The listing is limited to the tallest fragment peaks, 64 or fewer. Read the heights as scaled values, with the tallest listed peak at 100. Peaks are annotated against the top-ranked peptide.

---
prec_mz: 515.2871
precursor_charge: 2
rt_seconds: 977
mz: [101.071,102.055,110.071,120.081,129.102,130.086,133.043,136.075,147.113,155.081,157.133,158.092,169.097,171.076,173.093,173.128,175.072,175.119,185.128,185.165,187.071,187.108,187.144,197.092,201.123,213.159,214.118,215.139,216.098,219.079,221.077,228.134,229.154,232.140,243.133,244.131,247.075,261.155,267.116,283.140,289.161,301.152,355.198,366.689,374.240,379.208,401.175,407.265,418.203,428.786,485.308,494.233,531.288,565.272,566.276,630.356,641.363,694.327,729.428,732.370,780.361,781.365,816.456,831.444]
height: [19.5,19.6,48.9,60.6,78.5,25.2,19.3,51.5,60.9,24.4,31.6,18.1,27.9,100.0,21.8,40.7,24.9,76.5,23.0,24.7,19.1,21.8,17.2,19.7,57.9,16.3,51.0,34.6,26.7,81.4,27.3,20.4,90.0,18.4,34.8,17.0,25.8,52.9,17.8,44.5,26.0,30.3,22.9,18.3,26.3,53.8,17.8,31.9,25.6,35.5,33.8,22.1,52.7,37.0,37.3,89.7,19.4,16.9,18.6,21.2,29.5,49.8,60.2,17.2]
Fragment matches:
y1 175.119
y2 232.140
y3 289.161
y4 418.203
y5 531.288
y6 630.356
y7 729.428
y8 816.456
b2 214.118
b3 301.152
y1-17 158.092
y4-17 401.175
b2-17 197.092
b3-18 283.140
immonium E 102.055
Candidate sequences:
#1 VNSVVLEGGR	confident, 99%
Precursor mass error: -1.8 ppm
Share of listed intensity explained: 25%
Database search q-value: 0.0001

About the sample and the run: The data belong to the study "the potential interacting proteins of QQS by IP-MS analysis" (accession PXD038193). The material is from Arabidopsis thaliana. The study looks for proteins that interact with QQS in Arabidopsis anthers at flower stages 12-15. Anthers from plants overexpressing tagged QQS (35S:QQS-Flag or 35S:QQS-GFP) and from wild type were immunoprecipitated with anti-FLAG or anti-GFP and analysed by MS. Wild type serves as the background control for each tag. Conditions of this sample: material: anthers; time: flower stage 12-15; genotype: wild type; extract: anti-FLAG immunoprecipitation. Digestion of the proteins employed trypsin. These are HCD spectra acquired on LTQ.